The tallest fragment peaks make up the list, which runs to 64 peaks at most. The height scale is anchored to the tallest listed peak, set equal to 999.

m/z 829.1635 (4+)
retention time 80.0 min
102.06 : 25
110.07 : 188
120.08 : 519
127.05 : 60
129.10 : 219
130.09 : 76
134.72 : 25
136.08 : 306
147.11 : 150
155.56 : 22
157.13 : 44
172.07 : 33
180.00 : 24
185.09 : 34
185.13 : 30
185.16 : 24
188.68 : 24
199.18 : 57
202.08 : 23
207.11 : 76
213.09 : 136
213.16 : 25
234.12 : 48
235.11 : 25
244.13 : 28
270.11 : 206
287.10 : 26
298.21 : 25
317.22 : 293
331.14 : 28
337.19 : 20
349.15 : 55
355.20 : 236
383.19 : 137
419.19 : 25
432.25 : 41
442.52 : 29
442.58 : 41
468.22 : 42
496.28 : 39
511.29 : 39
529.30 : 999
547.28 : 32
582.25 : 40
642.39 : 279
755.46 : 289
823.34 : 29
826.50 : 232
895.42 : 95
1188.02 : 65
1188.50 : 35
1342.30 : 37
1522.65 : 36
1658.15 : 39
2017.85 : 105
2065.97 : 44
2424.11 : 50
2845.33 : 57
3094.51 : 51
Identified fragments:
mz,ion
147.11,y1 +K
317.22,y3 +GI
432.25,y4 +D
529.30,y5 +P
642.39,y6 +I
755.46,y7 +L
826.50,y8 +A
235.11,b2 +FS
349.15,b3 +N
895.42,b8
1188.02,b21^2+
129.10,y1-H2O
130.09,y1-NH3
511.29,y5-H2O
331.14,b3-H2O
207.11,a2
157.13,internal LA-CO
172.07,internal GN
185.09,internal PD-CO
185.13,internal LA
202.08,internal SN
213.09,internal PD
244.13,internal KD
270.11,internal PDG
287.10,internal DGN
298.21,internal LAL
383.19,internal IPDG
419.19,internal DGVF
102.06,immonium E
110.07,immonium H
120.08,immonium F
Ranked matches: {"FSNFKDGVFSEFFHVNDADGNLALIPDGIK": "90%"}
Modifications: none; Share of listed intensity explained: 74%; From protein: NAD(P)-dependent alcohol dehydrogenase (adh, A0A0B7H1Q9); Order taken from the database: F1-S2, F4-V8, F9-N21, G28-I29

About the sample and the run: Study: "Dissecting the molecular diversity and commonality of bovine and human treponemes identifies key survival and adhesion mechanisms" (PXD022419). Digested with trypsin. The peptides were measured on Q Exactive.